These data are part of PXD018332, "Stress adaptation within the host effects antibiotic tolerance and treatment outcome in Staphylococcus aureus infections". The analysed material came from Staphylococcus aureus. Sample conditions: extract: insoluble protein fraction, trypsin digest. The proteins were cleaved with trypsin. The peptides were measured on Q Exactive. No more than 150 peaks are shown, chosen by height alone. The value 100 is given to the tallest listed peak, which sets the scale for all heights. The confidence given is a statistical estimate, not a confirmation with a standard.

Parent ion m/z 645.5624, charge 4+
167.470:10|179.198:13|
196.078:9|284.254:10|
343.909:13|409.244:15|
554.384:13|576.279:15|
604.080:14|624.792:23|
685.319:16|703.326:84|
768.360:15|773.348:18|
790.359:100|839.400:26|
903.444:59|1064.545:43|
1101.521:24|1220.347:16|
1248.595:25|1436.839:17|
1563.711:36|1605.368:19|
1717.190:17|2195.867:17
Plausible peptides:
* NNGGGHLNHSLFWELLSPNSEEK (confidence 0.90)
Modifications: none | Formula: C113H167N33O37 | Calculated monoisotopic mass: 2578.2201 Da | Explained intensity: 60% | Backbone bonds with an ion: 6 of 22 | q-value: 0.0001 | Source protein: Superoxide dismutase [Mn/Fe] 1 (sodA, P0A0J1) | Species: Staphylococcus aureus | Residues the ladder does not order: N1-L11, W13-E14, P18-K23
Matched peaks: 576.28 [internal LFWE], 624.79 [b12++], 685.32 [y6-H2O], 703.33 [y6], 773.35 [b14-H2O++], 790.36 [y7], 903.44 [y8], 1101.52 [b11], 1248.60 [b12], 1563.71 [b14]